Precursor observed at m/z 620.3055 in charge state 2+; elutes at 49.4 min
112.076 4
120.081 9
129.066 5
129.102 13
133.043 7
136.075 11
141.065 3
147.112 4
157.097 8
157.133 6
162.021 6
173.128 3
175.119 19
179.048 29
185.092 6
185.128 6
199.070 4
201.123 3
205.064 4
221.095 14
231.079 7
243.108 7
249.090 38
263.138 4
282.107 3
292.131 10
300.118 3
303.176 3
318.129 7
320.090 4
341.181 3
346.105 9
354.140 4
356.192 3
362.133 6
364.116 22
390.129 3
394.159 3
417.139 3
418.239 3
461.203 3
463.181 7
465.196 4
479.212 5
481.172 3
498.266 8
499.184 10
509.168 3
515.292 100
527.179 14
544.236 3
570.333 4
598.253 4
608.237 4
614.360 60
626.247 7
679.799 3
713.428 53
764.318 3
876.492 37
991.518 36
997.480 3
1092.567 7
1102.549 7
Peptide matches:
- M[+15.9949]TDYVVPSGVR (0.99)
Modified residues: oxidation on M1; Mass error: -0.1 ppm; Matched intensity: 74%; Cleavages seen: 8 of 10; Precursor neutral mass: 1238.596 Da
What each peak is:
112.076 4 n/a
120.081 9 n/a
129.066 5 n/a
129.102 13 internal-GV-CO
133.043 7 n/a
136.075 11 Imm-Y
141.065 3 n/a
147.112 4 n/a
157.097 8 internal-GV
157.133 6 n/a
162.021 6 n/a
173.128 3 n/a
175.119 19 y(1)
179.048 29 n/a
185.092 6 b(2)-CH4SO
185.128 6 n/a
199.070 4 n/a
201.123 3 n/a
205.064 4 n/a
221.095 14 a(2)
231.079 7 b(2)-H2O
243.108 7 n/a
249.090 38 b(2)
263.138 4 internal-YV
282.107 3 n/a
292.131 10 n/a
300.118 3 b(3)-CH4SO
303.176 3 n/a
318.129 7 n/a
320.090 4 n/a
341.181 3 internal-VPSG
346.105 9 b(3)-H2O
354.140 4 n/a
356.192 3 n/a
362.133 6 n/a
364.116 22 b(3)
390.129 3 n/a
394.159 3 n/a
417.139 3 n/a
418.239 3 y(4)
461.203 3 n/a
463.181 7 b(4)-CH4SO
465.196 4 n/a
479.212 5 internal-TDYV
481.172 3 n/a
498.266 8 y(5)-NH3
499.184 10 a(4)
509.168 3 b(4)-H2O
515.292 100 y(5)
527.179 14 b(4)
544.236 3 n/a
570.333 4 n/a
598.253 4 a(5)
608.237 4 b(5)-H2O
614.360 60 y(6)
626.247 7 b(5)
679.799 3 n/a
713.428 53 y(7)
764.318 3 n/a
876.492 37 y(8)
991.518 36 y(9)
997.480 3 n/a
1092.567 7 y(10)
1102.549 7 n/a

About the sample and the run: Protease used: trypsin. Source instrument: Q Exactive HF.